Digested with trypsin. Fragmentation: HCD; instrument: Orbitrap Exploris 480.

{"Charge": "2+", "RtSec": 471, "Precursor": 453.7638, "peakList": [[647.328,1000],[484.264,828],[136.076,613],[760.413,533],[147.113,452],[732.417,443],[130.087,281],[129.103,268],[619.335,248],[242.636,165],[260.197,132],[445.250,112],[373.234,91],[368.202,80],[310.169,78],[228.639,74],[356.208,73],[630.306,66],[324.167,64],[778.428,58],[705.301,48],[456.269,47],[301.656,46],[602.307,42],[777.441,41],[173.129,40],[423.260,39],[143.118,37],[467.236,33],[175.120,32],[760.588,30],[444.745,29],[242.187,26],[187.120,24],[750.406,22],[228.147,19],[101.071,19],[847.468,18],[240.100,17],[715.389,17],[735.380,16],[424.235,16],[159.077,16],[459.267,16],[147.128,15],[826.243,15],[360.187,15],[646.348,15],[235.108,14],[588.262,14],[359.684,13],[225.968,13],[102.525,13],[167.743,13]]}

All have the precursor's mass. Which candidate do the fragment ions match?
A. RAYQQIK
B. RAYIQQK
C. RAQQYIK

Answer: C, RAQQYIK. Matched b and y fragment ions: 7 for A, 4 for B and 10 for C.

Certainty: 99%
Peak assignments: y1 (147.11); y2 (260.20); y3 (423.26); b2 (228.15); b3 (356.21); b4 (484.26); b4++ (242.64); b5 (647.33); b5++ (324.17); b6 (760.41); y1-H2O (129.10); y1-NH3 (130.09); y2-H2O (242.19); b4-NH3 (467.24); b5-NH3 (630.31); a4 (456.27); a5 (619.34); a6 (732.42); precursor-NH3++ (445.25); Q immonium (101.07); Y immonium (136.08)